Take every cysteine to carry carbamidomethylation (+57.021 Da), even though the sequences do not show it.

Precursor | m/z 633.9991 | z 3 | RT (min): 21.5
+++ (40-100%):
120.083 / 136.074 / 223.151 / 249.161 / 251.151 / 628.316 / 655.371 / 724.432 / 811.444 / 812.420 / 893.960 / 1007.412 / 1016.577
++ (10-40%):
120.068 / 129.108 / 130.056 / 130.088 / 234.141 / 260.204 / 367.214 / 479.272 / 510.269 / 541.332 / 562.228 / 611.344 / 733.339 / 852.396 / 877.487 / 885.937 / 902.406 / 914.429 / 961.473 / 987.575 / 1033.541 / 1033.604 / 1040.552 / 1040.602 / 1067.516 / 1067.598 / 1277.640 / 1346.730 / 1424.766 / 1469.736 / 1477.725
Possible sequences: {"LYEGRDLNQSLTYLSK": "90%"}
Molecular formula: C84H134N22O28
Cleavages seen: 7 of 15
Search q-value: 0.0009
Peak identities: 130.088 (y1-NH3); 136.074 (imm(Y)); 234.141 (y2); 249.161 (a2); 611.344 (y5); 628.316 (prec-NH3 3+); 724.432 (y6); 811.444 (y7); 812.420 (y14 2+); 893.960 (y15 2+); 961.473 (b8)

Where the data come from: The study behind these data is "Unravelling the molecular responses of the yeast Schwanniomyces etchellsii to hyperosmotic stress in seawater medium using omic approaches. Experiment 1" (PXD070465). Sample conditions: organism: Schwanniomyces etchellsii; strain: CECT 11406; material: yeast cells. For digestion, trypsin was used. Source instrument: TripleTOF 6600+.